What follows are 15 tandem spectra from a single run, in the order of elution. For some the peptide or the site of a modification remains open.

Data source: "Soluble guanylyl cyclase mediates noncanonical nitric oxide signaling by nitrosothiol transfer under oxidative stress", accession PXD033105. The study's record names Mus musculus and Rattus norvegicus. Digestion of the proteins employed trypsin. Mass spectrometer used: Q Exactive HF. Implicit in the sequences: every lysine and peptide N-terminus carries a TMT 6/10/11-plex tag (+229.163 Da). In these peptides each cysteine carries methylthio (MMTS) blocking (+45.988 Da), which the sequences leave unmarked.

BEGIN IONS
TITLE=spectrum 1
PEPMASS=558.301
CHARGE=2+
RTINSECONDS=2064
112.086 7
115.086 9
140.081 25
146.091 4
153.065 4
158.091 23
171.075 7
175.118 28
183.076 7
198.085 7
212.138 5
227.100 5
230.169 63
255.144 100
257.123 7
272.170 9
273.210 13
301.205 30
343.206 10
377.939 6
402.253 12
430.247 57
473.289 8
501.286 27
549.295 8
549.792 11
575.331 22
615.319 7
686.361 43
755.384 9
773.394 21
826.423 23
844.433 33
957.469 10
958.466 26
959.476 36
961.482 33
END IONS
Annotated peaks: 175.118 (y1 +R); 272.170 (y2 +P); 343.206 (y3 +A); 615.319 (y6 +GQS); 301.205 (b1 +A); 430.247 (b2 +E); 501.286 (b3 +A); 686.361 (b5 +GQ); 773.394 (b6 +S); 844.433 (b7 +A); 158.091 (y1-NH3); 255.144 (y2-NH3); 755.384 (b6-H2O); 826.423 (b7-H2O); 273.210 (a1); 402.253 (a2); 473.289 (a3); 549.295 (prec-H2O^2); 549.792 (prec-NH3^2); 257.123 (internal AGQ); 112.086 (imm R-NH3); 230.169 (cleaved tag)
Assignment: AEAGQSAPR, high, 99%
Cleavages seen: 7 of 8
From protein: HSPB1-associated protein 1 (Hspbap1, Q5BKC6)

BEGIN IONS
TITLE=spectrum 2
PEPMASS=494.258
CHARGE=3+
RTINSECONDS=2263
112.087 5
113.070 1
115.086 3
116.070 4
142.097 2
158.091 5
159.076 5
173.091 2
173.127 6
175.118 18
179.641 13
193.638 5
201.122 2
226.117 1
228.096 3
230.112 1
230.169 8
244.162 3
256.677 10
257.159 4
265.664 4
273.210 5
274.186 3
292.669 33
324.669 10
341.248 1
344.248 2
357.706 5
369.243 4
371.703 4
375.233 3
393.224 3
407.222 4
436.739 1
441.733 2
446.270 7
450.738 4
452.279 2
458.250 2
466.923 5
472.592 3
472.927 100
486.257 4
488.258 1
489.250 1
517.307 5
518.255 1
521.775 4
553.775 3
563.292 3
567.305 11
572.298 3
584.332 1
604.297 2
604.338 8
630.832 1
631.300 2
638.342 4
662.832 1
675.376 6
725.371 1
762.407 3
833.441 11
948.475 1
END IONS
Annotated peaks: 175.118 (y1 +R); 274.186 (y2 +V); 375.233 (y3 +T); 446.270 (y4 +A); 517.307 (y5 +A); 604.338 (y6 +S); 675.376 (y7 +A); 762.407 (y8 +S); 833.441 (y9 +A); 948.475 (y10 +D); 193.638 (b1^2 +R); 324.669 (b3^2 +M(+15.99)D); 518.255 (b8^2); 553.775 (b9^2 +A); 604.297 (b10^2 +T); 158.091 (y1-NH3); 257.159 (y2-NH3); 584.332 (b3-CH4SO); 631.300 (b3-NH3); 472.927 (prec-CH4SO^3); 488.258 (prec-H2O^3); 230.112 (internal ASA); 112.087 (imm R-NH3); 230.169 (cleaved tag)
Assignment: RM(+15.99)DASASAATVR, fairly high, 90%
Cleavages seen: 11 of 11
From protein: Aflatoxin B1 aldehyde reductase member 2 (Akr7a2, Q8CG45)

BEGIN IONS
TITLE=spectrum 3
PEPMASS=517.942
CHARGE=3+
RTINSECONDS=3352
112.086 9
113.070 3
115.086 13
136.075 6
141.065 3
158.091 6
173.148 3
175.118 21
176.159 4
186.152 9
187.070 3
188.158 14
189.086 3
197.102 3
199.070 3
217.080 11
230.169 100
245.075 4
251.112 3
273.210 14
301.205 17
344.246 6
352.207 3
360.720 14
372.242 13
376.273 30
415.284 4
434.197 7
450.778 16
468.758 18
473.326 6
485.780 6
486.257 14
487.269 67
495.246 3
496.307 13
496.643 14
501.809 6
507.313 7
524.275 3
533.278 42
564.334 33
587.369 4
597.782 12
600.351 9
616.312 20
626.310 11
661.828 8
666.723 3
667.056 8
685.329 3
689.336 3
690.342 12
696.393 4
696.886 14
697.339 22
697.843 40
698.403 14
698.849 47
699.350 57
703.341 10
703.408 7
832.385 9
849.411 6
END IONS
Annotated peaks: 376.273 (y1 +K); 507.313 (y2 +M); 564.334 (y3 +G); 360.720 (y4^2 +R); 468.758 (y6^2 +SE); 533.278 (y7^2 +E); 626.310 (y9^2 +AD); 301.205 (b1 +A); 372.242 (b2 +A); 487.269 (b3 +D); 616.312 (b4 +E); 703.341 (b5 +S); 832.385 (b6 +E); 703.408 (y4-NH3); 352.207 (y4-NH3^2); 524.275 (y7-H2O^2); 685.329 (b5-H2O); 273.210 (a1); 344.246 (a2); 112.086 (imm R-NH3); 230.169 (cleaved tag)
Assignment: AADESERGMK, high, 99%
Cleavages seen: 9 of 9

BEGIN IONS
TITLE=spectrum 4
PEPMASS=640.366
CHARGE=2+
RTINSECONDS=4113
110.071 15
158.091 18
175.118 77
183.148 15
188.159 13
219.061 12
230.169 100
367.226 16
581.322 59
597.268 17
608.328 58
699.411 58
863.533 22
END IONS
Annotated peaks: 175.118 (y1 +R); 699.411 (y6); 367.226 (b1 +H); 581.322 (b3 +VD); 158.091 (y1-NH3); 110.071 (imm H); 230.169 (cleaved tag)
Assignment: HVDQPLSVR, fairly high, 90%
Cleavages seen: 3 of 8

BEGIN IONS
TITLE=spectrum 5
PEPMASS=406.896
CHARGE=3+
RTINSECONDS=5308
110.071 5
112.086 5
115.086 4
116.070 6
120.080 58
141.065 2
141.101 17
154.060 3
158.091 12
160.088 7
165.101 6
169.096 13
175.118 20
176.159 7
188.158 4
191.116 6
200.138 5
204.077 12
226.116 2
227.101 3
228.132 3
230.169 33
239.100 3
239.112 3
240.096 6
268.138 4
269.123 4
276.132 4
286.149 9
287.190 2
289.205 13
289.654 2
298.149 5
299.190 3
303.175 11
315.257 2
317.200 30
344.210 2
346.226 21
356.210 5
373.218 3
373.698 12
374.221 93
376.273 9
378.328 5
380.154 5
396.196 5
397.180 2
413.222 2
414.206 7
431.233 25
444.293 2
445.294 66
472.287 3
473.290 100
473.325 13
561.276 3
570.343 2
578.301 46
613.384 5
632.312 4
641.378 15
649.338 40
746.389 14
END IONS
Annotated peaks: 175.118 (y1 +R); 303.175 (y2 +Q); 431.233 (y3 +Q); 578.301 (y4 +F); 289.654 (y4^2); 649.338 (y5 +A); 746.389 (y6 +P); 373.698 (y6^2); 317.200 (b1 +S); 374.221 (b2 +G); 473.290 (b3 +V); 570.343 (b4 +P); 641.378 (b5 +A); 158.091 (y1-NH3); 286.149 (y2-NH3); 413.222 (y3-H2O); 414.206 (y3-NH3); 561.276 (y4-NH3); 632.312 (y5-NH3); 356.210 (b2-H2O); 289.205 (a1); 346.226 (a2); 445.294 (a3); 613.384 (a5); 141.101 (internal PA-CO); 169.096 (internal PA); 276.132 (internal FQ); 112.086 (imm R-NH3); 120.080 (imm F); 230.169 (cleaved tag)
Assignment: SGVPAFQQR, high, 99%
Cleavages seen: 8 of 8
From protein: Ubiquitin-like protein ISG15 (Isg15, D4A3X3)

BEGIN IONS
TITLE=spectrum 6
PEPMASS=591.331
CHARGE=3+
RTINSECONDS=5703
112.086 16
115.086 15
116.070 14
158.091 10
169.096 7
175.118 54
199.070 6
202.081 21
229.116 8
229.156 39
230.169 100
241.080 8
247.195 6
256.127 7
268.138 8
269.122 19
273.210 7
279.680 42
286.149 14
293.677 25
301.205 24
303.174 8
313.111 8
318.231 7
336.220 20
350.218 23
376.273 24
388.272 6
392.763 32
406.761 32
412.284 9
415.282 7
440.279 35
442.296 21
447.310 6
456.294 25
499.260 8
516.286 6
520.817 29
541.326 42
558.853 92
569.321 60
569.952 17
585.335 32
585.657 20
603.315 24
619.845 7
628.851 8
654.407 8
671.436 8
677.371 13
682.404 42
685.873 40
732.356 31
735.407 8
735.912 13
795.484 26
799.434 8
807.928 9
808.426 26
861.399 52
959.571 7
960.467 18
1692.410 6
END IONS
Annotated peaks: 175.118 (y1 +R); 303.174 (y2 +Q); 516.286 (y4 +NV); 603.315 (y5 +S); 732.356 (y6 +E); 861.399 (y7 +E); 960.467 (y8 +V); 301.205 (b1 +A); 229.156 (b2^2 +R); 293.677 (b3^2 +E); 350.218 (b4^2 +I); 406.761 (b5^2 +L); 456.294 (b6^2 +V); 520.817 (b7^2 +E); 585.335 (b8^2 +E); 628.851 (b9^2 +S); 685.873 (b10^2 +N); 735.407 (b11^2 +V); 799.434 (b12^2 +Q); 158.091 (y1-NH3); 286.149 (y2-NH3); 499.260 (y4-NH3); 440.279 (b2-NH3); 569.321 (b3-NH3); 682.404 (b4-NH3); 795.484 (b5-NH3); 619.845 (b9-H2O^2); 273.210 (a1); 585.657 (prec-NH3^3); 202.081 (internal SN); 229.116 (internal VE); 112.086 (imm R-NH3); 230.169 (cleaved tag); 735.912 (b11^2 M+1)
Assignment: AREILVEESNVQR, high, 99%
Cleavages seen: 12 of 12

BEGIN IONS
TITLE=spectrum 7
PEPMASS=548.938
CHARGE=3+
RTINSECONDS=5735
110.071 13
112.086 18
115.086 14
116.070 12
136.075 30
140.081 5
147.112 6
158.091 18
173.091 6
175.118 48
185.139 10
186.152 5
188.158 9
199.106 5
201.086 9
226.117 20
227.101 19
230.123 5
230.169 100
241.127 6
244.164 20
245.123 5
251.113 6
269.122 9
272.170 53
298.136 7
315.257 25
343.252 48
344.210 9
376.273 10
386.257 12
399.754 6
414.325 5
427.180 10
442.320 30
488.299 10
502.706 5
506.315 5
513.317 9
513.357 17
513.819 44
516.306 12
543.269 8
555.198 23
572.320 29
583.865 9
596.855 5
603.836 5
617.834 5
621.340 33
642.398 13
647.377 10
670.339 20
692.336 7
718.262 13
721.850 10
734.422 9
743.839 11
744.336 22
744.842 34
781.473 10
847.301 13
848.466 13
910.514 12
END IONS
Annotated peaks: 175.118 (y1 +R); 555.198 (y5); 718.262 (y6 +Y); 847.301 (y7 +E); 343.252 (b1 +L); 442.320 (b2 +V); 513.357 (b3 +A); 642.398 (b4 +E); 399.754 (b5^2 +R); 617.834 (b9^2); 692.336 (b10^2 +C); 158.091 (y1-NH3); 245.123 (y2-NH3); 781.473 (b5-NH3); 910.514 (b6-NH3); 315.257 (a1); 414.325 (a2); 112.086 (imm R-NH3); 136.075 (imm Y); 230.169 (cleaved tag)
Assignment: LVAEREYGSCSR, high, 99%
Cleavages seen: 10 of 11

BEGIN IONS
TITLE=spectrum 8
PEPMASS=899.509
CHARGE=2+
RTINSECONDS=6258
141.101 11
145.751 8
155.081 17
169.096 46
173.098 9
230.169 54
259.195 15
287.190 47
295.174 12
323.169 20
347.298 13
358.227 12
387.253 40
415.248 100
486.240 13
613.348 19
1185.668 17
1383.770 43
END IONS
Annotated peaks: 1185.668 (y13); 1383.770 (y15 +PT); 287.190 (b1 +G); 415.248 (b2 +Q); 613.348 (b4 +PT); 259.195 (a1); 387.253 (a2); 141.101 (internal PA-CO); 155.081 (internal PG); 169.096 (internal PA); 323.169 (internal APGP); 230.169 (cleaved tag)
Assignment: GQPTPALAPGPAPAPAR, low, 60%

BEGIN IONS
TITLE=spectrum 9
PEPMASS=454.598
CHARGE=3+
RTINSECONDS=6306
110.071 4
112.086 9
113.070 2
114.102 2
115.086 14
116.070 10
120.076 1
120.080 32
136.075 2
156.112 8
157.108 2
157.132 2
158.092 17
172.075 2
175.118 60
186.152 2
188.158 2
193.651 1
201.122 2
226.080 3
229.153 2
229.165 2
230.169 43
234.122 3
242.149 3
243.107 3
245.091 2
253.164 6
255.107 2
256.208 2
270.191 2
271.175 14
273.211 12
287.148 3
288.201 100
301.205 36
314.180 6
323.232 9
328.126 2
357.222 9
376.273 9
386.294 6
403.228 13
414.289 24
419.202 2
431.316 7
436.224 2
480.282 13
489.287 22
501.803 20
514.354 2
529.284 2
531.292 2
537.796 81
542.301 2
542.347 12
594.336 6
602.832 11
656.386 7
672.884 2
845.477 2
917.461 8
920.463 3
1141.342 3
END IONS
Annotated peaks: 175.118 (y1 +R); 288.201 (y2 +L); 403.228 (y3 +D); 531.292 (y8^2); 301.205 (b1 +A); 414.289 (b2 +L); 542.347 (b3 +Q); 656.386 (b4 +N); 480.282 (b6^2 +FR); 537.796 (b7^2 +D); 594.336 (b8^2 +L); 157.108 (y1-H2O); 158.092 (y1-NH3); 270.191 (y2-H2O); 271.175 (y2-NH3); 542.301 (y4-NH3); 529.284 (b7-NH3^2); 273.211 (a1); 386.294 (a2); 514.354 (a3); 242.149 (internal LQ); 243.107 (internal QN); 419.202 (internal FRD); 112.086 (imm R-NH3); 120.080 (imm F); 230.169 (cleaved tag)
Assignment: ALQNFRDLR, high, 99%
Cleavages seen: 7 of 8
From protein: Major vault protein (Mvp, Q62667)

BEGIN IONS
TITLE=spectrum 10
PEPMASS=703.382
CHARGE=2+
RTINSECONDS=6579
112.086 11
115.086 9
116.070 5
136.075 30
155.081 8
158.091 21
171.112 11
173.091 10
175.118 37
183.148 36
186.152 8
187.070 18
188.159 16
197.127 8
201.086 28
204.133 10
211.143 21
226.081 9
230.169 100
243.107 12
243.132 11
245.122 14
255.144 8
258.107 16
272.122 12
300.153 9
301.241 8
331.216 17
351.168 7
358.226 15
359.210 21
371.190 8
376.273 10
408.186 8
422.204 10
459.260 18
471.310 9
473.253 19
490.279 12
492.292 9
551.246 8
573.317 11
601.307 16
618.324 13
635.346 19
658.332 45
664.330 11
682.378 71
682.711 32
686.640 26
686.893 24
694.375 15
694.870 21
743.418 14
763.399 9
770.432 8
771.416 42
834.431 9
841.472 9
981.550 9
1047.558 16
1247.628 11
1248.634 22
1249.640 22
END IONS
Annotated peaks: 175.118 (y1 +R); 635.346 (y5); 1047.558 (y9); 359.210 (b1 +E); 473.253 (b2 +N); 601.307 (b3 +Q); 658.332 (b4 +G); 771.416 (b5 +L); 981.550 (b7 +PL); 158.091 (y1-NH3); 245.122 (y2-NH3); 408.186 (y3-NH3); 618.324 (y5-NH3); 331.216 (a1); 573.317 (a3); 743.418 (a5); 694.375 (prec-H2O^2); 694.870 (prec-NH3^2); 112.086 (imm R-NH3); 136.075 (imm Y); 230.169 (cleaved tag)
Assignment: ENQGLPLYSR, high, 99%
Cleavages seen: 7 of 9

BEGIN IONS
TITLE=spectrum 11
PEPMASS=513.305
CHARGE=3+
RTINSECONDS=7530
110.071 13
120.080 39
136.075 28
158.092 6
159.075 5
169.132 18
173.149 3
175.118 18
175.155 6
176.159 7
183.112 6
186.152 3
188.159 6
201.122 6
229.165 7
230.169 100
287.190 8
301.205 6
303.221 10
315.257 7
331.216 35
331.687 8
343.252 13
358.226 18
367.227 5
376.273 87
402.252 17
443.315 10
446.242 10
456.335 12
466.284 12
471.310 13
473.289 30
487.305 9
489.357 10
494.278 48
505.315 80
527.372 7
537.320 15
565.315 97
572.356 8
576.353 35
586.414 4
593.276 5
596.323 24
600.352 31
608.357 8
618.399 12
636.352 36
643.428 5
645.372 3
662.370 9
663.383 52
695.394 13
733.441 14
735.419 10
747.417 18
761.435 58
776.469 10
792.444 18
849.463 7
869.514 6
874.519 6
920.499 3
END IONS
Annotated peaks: 376.273 (y1 +K); 505.315 (y2 +E); 618.399 (y3 +I); 331.216 (b1 +T); 402.252 (b2 +A); 473.289 (b3 +A); 636.352 (b4 +Y); 735.419 (b5 +V); 849.463 (b6 +N); 920.499 (b7 +A); 487.305 (y2-H2O); 303.221 (a1); 608.357 (a4); 136.075 (imm Y); 230.169 (cleaved tag)
Assignment: TAAYVNAIEK, high, 99%
Cleavages seen: 9 of 9

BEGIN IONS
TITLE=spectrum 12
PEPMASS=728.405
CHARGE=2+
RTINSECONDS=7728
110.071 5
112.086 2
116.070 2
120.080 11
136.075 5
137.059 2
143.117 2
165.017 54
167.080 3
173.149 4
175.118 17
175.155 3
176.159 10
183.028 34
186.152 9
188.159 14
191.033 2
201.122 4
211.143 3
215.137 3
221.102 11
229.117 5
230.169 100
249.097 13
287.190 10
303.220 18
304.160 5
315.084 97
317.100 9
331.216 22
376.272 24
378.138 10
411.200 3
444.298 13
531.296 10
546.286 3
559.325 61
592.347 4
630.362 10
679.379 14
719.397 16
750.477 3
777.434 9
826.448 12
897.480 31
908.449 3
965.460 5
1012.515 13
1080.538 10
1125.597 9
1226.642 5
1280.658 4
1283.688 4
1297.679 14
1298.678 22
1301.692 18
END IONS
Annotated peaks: 376.272 (y1 +K); 592.347 (y3 +SE); 679.379 (y4 +S); 826.448 (y5 +F); 897.480 (y6 +A); 1012.515 (y7 +D); 1125.597 (y8 +L); 331.216 (b1 +T); 444.298 (b2 +L); 559.325 (b3 +D); 630.362 (b4 +A); 777.434 (b5 +F); 1080.538 (b8 +SSE); 303.220 (a1); 719.397 (prec-H2O^2); 120.080 (imm F); 230.169 (cleaved tag)
Assignment: TLDAFSSEK, high, 99%
Cleavages seen: 7 of 8

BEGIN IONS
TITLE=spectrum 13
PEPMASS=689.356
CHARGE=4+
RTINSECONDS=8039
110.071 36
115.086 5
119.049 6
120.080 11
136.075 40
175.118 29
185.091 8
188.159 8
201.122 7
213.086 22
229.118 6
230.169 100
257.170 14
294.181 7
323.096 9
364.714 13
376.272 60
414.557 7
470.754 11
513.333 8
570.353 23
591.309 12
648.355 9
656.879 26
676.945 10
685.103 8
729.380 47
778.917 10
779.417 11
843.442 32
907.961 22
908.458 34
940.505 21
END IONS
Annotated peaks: 376.272 (y1 +K); 513.333 (y2 +H); 257.170 (y2^2); 570.353 (y3 +G); 364.714 (y5^2 +SA); 843.442 (y6 +D); 940.505 (y7 +P); 470.754 (y7^2); 591.309 (b8^2); 729.380 (b10^2 +IY); 778.917 (b11^2 +V); 907.961 (b13^2 +EE); 685.103 (prec-NH3^4); 185.091 (internal PS); 201.122 (internal VE-CO); 213.086 (internal PD); 229.118 (internal VE); 110.071 (imm H); 120.080 (imm F); 136.075 (imm Y); 230.169 (cleaved tag); 779.417 (b11^2 M+1); 908.458 (b13^2 M+1)
Assignment: AERPSFYTIYVEEPDSAGHK, fairly high, 90%
Cleavages seen: 9 of 19

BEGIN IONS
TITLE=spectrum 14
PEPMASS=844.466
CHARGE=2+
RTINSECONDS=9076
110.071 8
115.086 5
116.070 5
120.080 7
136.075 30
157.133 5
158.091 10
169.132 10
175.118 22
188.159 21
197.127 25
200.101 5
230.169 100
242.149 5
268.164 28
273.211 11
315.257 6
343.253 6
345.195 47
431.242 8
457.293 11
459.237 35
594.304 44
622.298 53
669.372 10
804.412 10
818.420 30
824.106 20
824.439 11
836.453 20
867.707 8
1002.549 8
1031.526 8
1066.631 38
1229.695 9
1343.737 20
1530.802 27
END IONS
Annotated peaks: 175.118 (y1 +R); 1066.631 (y10); 1229.695 (y11 +Y); 1343.737 (y12 +N); 345.195 (b1 +D); 459.237 (b2 +N); 622.298 (b3 +Y); 818.420 (b5 +PV); 1002.549 (b7 +AI); 158.091 (y1-NH3); 431.242 (a2); 594.304 (a3); 169.132 (internal PV-CO); 197.127 (internal PV); 200.101 (internal QA); 242.149 (internal LQ); 268.164 (internal PVA); 136.075 (imm Y); 230.169 (cleaved tag)
Assignment: DNYPVAILQAQAR, high, 99%
Cleavages seen: 6 of 12
From protein: Plasminogen activator inhibitor 2 type A (Serpinb2, P29524)

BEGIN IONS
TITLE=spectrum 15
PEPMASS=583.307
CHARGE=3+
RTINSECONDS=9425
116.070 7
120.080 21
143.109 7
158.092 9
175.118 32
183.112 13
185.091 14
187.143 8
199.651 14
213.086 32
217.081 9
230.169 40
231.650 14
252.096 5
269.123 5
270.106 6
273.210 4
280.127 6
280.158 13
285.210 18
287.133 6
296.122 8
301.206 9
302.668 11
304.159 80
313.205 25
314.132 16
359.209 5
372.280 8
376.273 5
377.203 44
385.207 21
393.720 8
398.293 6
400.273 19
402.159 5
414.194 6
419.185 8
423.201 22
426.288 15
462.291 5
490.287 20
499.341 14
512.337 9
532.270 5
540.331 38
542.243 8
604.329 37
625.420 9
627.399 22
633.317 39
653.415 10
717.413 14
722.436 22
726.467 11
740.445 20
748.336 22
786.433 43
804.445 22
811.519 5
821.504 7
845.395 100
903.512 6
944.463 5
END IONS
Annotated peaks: 175.118 (y1 +R); 304.159 (y2 +E); 419.185 (y3 +D); 532.270 (y4 +I); 633.317 (y5 +T); 748.336 (y6 +D); 845.395 (y7 +P); 423.201 (y7^2); 944.463 (y8 +V); 377.203 (b1 +M(+15.99)); 490.287 (b2 +I); 604.329 (b3 +N); 717.413 (b4 +L); 804.445 (b5 +S); 903.512 (b6 +V); 158.092 (y1-NH3); 287.133 (y2-NH3); 402.159 (y3-NH3); 414.194 (y7-H2O^2); 426.288 (b2-CH4SO); 540.331 (b3-CH4SO); 653.415 (b4-CH4SO); 740.445 (b5-CH4SO); 786.433 (b5-H2O); 462.291 (a2); 185.091 (internal PD-CO); 213.086 (internal PD); 217.081 (internal DT); 296.122 (internal PDT-H2O); 314.132 (internal PDT); 542.243 (internal PDTID); 230.169 (cleaved tag)
Assignment: M(+15.99)INLSVPDTIDER, high, 99%
Cleavages seen: 12 of 12